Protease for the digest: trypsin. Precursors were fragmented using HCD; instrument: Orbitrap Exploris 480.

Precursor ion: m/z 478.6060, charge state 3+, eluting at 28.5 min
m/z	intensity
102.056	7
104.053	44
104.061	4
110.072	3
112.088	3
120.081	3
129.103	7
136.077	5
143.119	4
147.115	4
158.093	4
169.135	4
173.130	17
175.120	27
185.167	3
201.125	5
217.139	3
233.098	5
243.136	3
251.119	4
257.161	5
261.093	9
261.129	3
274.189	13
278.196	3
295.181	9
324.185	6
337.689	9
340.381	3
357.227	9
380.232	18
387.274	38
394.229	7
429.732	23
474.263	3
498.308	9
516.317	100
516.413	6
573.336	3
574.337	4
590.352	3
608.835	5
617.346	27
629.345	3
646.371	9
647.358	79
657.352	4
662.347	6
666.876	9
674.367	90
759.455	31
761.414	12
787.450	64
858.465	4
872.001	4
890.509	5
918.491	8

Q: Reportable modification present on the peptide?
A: Negative.

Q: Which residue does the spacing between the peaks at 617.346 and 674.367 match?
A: It works out to 57.021, which fits glycine (G) (residue mass 57.021).

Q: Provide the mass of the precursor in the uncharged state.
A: 1432.796 Da = 3 × (m/z − 1.00728).

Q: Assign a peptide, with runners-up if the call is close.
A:
1. TVRPYGLMELVR	99%

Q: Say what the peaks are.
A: immonium E at 102.056, immonium M at 104.053, immonium R-17 at 112.088, immonium Y at 136.077, y1-17 at 158.093, a2 at 173.130, y1 at 175.120, b2 at 201.125, int(ME-28) at 233.098, int(EL) at 243.136, y2-17 at 257.161, int(ME) at 261.093, y2 at 274.189, y5^2 at 324.185, b6^2 at 337.689, b3 at 357.227, y3 at 387.274, b7^2 at 394.229, y4-18 at 498.308, y4 at 516.317, y10-17^2 at 608.835, b5 at 617.346, y5-18 at 629.345, a6 at 646.371, y5 at 647.358, y11^2 at 666.876, b6 at 674.367, a7 at 759.455, b7 at 787.450, b8 at 918.491

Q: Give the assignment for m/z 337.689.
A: m/z 337.689 corresponds to b6^2, i.e. the first 6 residues (TVRPYG), charge 2+.

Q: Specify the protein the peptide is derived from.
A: Acetolactate synthase small subunit (DEACI_2332, A0A8S0Y360), residues 137 to 148.

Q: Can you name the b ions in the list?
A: b2, b3, b5, b6, b7 and b8.

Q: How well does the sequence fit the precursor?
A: Expected m/z 478.6026; deviation +7.0 ppm.